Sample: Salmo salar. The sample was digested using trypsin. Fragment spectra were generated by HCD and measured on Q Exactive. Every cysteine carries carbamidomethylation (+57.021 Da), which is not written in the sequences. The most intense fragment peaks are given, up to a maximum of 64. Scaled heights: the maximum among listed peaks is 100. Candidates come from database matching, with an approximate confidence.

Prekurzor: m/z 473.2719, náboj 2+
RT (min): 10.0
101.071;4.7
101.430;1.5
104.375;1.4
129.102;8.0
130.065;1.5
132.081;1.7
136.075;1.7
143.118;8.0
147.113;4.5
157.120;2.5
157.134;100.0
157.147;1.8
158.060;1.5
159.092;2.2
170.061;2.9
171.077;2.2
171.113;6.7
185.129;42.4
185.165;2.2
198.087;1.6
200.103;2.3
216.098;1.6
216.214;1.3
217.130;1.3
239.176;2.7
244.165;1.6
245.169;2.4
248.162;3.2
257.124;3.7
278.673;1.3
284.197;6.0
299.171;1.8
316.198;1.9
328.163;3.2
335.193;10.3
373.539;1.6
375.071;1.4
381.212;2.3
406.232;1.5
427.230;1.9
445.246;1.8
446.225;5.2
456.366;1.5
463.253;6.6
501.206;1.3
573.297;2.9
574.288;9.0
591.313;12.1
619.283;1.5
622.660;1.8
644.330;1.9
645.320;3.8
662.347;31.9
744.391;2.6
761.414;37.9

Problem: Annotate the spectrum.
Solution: y1 +K 147.113; y2 +T 248.162; y3 +S 335.193; y4 +Q 463.253; y5 +Q 591.313; y6 +A 662.347; y7 +V 761.414; y7^2 381.212; b2 +AI 185.129; b3 +V 284.197; y1-H2O 129.102; y4-NH3 446.225; y5-H2O 573.297; y5-NH3 574.288; y6-H2O 644.330; y6-NH3 645.320; y7-NH3 744.391; a2 157.134; internal VA-CO 143.118; internal VA 171.113; internal QS-H2O 198.087; internal AQ 200.103; internal QS 216.098; internal QQ 257.124; internal VAQ 299.171; internal AQQ 328.163; internal VAQQ 427.230; imm. Q 101.071

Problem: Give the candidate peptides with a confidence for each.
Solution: AIVAQQSTK
Conf.: near certain, 99%